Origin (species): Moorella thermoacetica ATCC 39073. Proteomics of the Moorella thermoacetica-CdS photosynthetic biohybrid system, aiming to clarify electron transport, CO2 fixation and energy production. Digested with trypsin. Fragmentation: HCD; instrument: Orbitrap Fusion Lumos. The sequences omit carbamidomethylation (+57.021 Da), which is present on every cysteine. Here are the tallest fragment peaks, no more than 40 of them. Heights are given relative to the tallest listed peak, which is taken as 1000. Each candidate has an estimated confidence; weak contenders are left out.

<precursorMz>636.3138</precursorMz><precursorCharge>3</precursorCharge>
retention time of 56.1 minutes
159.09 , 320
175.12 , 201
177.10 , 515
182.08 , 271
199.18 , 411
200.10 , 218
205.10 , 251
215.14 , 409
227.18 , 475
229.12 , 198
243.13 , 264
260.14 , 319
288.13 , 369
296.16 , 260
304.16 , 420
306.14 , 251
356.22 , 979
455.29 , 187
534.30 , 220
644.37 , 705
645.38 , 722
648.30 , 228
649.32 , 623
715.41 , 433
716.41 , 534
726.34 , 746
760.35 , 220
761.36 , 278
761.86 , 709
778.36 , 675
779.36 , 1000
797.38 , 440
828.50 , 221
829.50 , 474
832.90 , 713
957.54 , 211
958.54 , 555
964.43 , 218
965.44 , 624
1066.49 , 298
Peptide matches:
* ELAAAGVEVVYDDRDER (prob. 0.90)
Modified residues: none; Molecular formula: C80H127N23O31; Monoisotopic mass: 1905.9068 Da; Precursor mass error: +6.7 ppm; Explained intensity: 26%; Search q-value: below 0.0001; Measured neutral mass: 1905.920 Da; Residues whose order the peaks leave open: E1-L2, G6-V7, E8-D15
Annotation:
726.34,y12++
832.90,y15++
761.86,y13++
797.38,y14++
304.16,y2
215.14,a2
243.13,b2
296.16,b3-H2O
648.30,y10++
175.12,y1
Probably co-isolated: AAGLELAPTGTLR (2+, m/z 635.36): b3 200.10, y6 644.37, y7 715.41, y8 828.50, y9 957.54